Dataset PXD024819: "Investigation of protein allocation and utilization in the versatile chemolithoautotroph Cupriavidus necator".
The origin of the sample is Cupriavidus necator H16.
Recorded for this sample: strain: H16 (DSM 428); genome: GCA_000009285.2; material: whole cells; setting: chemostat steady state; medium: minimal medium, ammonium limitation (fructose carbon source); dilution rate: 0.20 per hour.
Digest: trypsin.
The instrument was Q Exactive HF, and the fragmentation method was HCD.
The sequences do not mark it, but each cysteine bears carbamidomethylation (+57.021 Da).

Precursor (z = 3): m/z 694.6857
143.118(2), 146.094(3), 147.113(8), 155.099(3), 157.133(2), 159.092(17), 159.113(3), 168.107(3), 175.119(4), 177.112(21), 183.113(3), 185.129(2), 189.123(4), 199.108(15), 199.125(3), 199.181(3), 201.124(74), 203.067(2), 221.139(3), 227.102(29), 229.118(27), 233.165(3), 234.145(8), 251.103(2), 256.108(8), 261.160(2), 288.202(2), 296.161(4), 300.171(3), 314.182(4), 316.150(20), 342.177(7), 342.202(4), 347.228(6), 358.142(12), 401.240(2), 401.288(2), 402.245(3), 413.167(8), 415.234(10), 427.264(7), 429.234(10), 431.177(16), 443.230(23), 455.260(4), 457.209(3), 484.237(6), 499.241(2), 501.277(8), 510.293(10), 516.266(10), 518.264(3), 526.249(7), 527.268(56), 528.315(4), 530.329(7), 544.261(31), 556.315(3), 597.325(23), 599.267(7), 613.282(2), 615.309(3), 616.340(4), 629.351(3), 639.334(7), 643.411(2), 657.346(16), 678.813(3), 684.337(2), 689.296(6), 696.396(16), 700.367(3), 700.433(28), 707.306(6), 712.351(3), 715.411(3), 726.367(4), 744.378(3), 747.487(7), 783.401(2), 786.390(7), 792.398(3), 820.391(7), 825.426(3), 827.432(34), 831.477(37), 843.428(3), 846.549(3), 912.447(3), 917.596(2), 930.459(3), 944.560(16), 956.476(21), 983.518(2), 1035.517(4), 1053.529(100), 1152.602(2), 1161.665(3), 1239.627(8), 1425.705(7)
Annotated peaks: 147.113: y1; 159.092: immonium W; 199.108: internal PE-CO; 201.124: a2; 203.067: internal SD; 227.102: internal PE; 229.118: b2; 234.145: y2; 251.103: internal SY; 300.171: internal IW; 316.150: b3; 342.202: internal DLI; 347.228: y3; 358.142: internal PEM; 413.167: b4-H2O; 429.234: internal LSDL; 431.177: b4; 457.209: internal VPEM; 510.293: y4; 516.266: a5; 518.264: y9-H2O++; 526.249: b5-H2O; 527.268: y9++; 544.261: b5; 597.325: y5; 629.351: a6; 639.334: b6-H2O; 657.346: b6; 696.396: y6; 707.306: internal PEMVSY; 827.432: y7; 843.428: b7; 912.447: b8-H2O; 930.459: b8; 956.476: y8; 1035.517: y9-H2O; 1053.529: y9; 1152.602: y10; 1239.627: y11; 1425.705: y12
Peptide call: DLSDLIWSVPEMVSYLSK
Confidence in the match: firm, 99%
Lower-ranked matches: -
Modifications: none
Mass error: -1.8 ppm
Cleavages seen: 16 of 17
Organism: Cupriavidus necator
Specificity: one end was not made by the enzyme
Residues the ladder does not order: D1-L2